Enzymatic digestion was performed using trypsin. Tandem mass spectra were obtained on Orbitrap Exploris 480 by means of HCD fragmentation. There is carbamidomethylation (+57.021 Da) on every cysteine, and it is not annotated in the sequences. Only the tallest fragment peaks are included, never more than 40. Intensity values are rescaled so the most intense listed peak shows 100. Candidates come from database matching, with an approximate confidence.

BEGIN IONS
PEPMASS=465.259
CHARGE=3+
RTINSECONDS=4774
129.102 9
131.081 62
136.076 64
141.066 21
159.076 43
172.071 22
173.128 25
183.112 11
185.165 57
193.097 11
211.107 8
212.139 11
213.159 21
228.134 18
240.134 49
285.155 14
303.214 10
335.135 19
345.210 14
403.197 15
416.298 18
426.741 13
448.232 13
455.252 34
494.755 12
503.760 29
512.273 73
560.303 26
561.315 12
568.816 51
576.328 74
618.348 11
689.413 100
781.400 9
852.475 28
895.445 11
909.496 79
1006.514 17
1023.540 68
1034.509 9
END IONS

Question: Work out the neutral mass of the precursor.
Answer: The expression (m/z − 1.00728) × 3 evaluates to 1392.755 Da.

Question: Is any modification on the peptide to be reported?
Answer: Modifications to report: none.

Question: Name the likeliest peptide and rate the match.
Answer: GTVLNGYLCLRK (confidence 99%)

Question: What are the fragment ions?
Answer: 129.102 y1-H2O; 131.081 a2; 136.076 immonium Y; 141.066 b2-H2O; 159.076 b2; 172.071 internal NG; 185.165 internal VL-CO; 213.159 internal VL; 228.134 internal LN; 240.134 b3-H2O; 285.155 internal LNG; 303.214 y2; 335.135 internal NGY; 345.210 y5^2; 416.298 y3; 426.741 y6^2; 455.252 y7^2; 503.760 y8-NH3^2; 512.273 y8^2; 560.303 y9-NH3^2; 568.816 y9^2; 576.328 y4; 618.348 y10^2; 689.413 y5; 852.475 y6; 909.496 y7; 1006.514 y8-NH3; 1023.540 y8

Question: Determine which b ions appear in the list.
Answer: b2.

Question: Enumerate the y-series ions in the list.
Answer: y2, y3, y4, y5, y6, y7, y8, y9 and y10.

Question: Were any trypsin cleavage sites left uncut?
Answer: Cleavage was missed after R11, for a total of 1.

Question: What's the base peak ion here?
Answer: m/z 689.413 is due to y5, that is, the last 5 residues (LCLRK), charge 1+.